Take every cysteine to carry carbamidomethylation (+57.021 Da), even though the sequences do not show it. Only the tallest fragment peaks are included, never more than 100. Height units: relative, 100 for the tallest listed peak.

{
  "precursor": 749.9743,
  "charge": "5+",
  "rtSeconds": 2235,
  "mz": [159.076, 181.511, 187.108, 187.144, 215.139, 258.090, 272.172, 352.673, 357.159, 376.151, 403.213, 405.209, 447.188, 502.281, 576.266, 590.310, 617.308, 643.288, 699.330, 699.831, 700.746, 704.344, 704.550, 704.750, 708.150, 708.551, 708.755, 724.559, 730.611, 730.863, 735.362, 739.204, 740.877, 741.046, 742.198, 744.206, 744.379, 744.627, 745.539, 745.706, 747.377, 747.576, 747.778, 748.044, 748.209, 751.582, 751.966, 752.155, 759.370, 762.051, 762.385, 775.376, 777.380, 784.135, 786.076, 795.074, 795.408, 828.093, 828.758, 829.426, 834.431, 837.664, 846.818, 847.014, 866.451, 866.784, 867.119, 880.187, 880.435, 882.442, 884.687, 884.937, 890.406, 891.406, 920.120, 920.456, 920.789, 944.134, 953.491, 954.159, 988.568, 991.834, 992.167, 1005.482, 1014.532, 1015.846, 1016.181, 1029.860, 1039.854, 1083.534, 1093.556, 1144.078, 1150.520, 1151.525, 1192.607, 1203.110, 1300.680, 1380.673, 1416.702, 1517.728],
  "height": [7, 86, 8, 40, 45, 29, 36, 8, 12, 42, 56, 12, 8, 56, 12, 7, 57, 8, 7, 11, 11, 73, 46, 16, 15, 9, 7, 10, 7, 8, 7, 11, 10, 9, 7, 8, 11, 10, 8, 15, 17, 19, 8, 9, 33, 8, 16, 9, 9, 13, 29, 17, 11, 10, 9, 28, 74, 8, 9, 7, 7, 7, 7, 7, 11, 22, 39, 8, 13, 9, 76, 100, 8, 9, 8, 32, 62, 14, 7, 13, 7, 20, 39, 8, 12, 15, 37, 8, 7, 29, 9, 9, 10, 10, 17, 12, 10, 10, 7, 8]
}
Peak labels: {"272.172": "y2 +PR", "403.213": "y3 +M", "502.281": "y4 +V", "617.308": "y5 +D", "704.344": "y6 +S", "352.673": "y6²⁺", "775.376": "y7 +A", "890.406": "y8 +D", "1150.520": "y10 +PY", "215.139": "b2 +IT", "795.074": "b21³⁺", "880.435": "b16-H2O²⁺", "187.144": "a2", "357.159": "internal PCV", "376.151": "internal PYD", "447.188": "internal PYDA", "795.408": "b21³⁺+i", "891.406": "y8+i", "1151.525": "y10+i"}
Assignment: ITPCVWSDTNGHKLPALLLEHNVPYDASDVMPR
P(correct): 0.90
Not ruled out: n/a
Modifications: only the fixed ones; Precursor mass error: -1.1 ppm; Share of listed intensity explained: 31%; Bond coverage: 10 of 32; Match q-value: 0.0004; Protein's organism: Chlamydomonas reinhardtii; Neutral mass: 3744.835 Da

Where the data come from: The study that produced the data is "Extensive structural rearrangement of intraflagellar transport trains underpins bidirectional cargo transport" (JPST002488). The biological material was derived from Chlamydomonas reinhardtii. Experimental condition: strain: CC-4422 (dhc1b-3, mt+); genotype: dhc1b-3 temperature-sensitive dynein-2 heavy chain mutant; material: cilia; treatment: 34 °C for 10 hours, in situ DSSO cross-linking; medium: Tris-acetate-phosphate (TAP); extract: DSSO cross-linked peptides, size exclusion chromatography fraction; fraction: SEC A4. Proteins were cut into peptides with trypsin. Spectra from Orbitrap Eclipse.